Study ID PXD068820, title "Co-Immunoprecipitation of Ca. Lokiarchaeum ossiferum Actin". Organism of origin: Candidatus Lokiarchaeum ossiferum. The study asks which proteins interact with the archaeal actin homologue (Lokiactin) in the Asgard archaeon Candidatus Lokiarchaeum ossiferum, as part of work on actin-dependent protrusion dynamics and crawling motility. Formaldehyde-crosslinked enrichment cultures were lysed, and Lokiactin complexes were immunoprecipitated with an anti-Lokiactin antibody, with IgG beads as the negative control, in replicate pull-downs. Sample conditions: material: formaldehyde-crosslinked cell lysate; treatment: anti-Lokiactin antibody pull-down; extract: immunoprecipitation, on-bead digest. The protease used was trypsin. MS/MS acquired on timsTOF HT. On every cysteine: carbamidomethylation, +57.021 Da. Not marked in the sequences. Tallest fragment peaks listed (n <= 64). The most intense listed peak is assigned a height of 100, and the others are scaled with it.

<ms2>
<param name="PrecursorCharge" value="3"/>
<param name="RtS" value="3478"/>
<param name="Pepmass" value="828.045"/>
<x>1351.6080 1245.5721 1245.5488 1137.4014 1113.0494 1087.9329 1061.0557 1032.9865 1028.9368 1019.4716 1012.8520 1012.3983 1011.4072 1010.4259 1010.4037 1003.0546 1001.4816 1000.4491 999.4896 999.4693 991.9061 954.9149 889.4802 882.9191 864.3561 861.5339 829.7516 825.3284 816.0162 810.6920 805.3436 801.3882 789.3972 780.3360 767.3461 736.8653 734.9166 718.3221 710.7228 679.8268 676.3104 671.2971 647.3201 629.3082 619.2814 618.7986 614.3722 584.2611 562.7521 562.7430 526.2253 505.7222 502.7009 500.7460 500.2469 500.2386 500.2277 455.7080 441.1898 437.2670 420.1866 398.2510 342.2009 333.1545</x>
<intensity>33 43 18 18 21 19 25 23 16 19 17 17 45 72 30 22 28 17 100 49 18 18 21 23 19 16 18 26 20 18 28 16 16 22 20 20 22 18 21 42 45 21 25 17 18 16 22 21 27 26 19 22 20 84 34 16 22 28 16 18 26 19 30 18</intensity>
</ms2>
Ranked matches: no reliable match
Precursor neutral mass: 2481.113 Da